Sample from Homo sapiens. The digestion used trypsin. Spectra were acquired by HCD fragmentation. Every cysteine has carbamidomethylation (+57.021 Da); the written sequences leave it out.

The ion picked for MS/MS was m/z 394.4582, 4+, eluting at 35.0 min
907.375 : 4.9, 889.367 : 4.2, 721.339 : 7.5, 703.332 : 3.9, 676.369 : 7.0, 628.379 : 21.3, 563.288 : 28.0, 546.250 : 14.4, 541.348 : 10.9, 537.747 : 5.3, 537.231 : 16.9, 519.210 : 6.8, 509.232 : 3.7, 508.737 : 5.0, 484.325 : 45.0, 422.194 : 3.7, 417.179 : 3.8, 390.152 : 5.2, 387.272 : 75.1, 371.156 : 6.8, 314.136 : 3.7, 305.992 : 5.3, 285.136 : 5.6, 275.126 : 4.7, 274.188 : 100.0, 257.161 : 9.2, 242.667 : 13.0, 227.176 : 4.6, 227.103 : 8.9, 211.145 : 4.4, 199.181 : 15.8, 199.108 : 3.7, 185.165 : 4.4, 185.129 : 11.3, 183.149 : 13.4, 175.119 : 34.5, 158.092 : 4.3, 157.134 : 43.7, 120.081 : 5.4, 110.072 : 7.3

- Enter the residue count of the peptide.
  Number of residues: 14.

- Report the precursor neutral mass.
  1573.804 Da. Working: subtract the proton mass 1.00728 from the m/z, then multiply by 4.

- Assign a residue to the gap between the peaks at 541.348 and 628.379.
  Observed 87.031, residue mass 87.032, matched to serine (S).

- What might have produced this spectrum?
    ALN[Deamidated]HHFPESGPIVR, secure, 99%

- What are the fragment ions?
  110.072 (imm H); 120.081 (imm F); 157.134 (a2+); 158.092 (y1-NH3+); 175.119 (y1+); 183.149 (internal-PI-CO); 185.129 (b2+); 199.108 (internal-PE-CO); 211.145 (internal-PI); 227.103 (internal-PE); 242.667 (y4++); 257.161 (y2-NH3+); 274.188 (y2+); 275.126 (internal-HH); 285.136 (internal-HF); 314.136 (internal-PES); 371.156 (internal-PESG); 387.272 (y3+); 390.152 (internal-N[Deamidated]HH); 422.194 (internal-HHF); 484.325 (y4+); 508.737 (b9-H2O++); 541.348 (y5+); 546.250 (b10++); 628.379 (y6+); 703.332 (b6-H2O+); 721.339 (b6+)

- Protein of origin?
  TERF1-interacting nuclear factor 2 (TINF2, Q9BSI4), residues 82 to 95.